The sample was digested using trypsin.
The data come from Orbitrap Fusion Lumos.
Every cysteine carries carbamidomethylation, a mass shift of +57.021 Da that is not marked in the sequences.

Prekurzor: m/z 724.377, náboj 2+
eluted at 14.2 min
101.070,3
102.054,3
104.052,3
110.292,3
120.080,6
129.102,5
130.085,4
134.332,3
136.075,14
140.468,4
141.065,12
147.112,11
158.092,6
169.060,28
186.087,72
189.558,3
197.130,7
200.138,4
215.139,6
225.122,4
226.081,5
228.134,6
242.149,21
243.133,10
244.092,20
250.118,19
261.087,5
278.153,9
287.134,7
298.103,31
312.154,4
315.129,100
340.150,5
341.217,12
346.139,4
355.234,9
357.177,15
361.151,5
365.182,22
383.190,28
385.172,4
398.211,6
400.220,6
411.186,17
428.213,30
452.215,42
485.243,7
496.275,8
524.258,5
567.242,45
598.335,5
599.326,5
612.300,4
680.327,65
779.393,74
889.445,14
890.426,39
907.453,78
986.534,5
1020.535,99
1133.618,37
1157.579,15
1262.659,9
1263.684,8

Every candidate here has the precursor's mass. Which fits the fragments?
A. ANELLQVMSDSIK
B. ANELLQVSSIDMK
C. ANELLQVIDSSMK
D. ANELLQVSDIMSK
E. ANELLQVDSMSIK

The answer is C.

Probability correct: 99%
Matched peaks: imm. Q = 101.070, imm. E = 102.054, imm. M = 104.052, y(1)-H2O = 129.102, y(1)-NH3 = 130.085, y(1) = 147.112, a(2) = 158.092, b(2)-NH3 = 169.060, b(2) = 186.087, int QV-CO = 200.138, int EL-CO = 215.139, int EL-H2O = 225.122, int NE-H2O = 226.081, int QV = 228.134, int LQ = 242.149, int EL = 243.133, int NE = 244.092, y(2) = 278.153, a(3) = 287.134, b(3)-NH3 = 298.103, b(3) = 315.129, int LQV = 341.217, int LLQ = 355.234, int NEL = 357.177, y(3) = 365.182, a(4) = 400.220, b(4)-NH3 = 411.186, b(4) = 428.213, y(4) = 452.215, y(5) = 567.242, y(6) = 680.327, y(7) = 779.393, y(8)-H2O = 889.445, y(8)-NH3 = 890.426, y(8) = 907.453, y(9) = 1020.535, y(10) = 1133.618, y(11) = 1262.659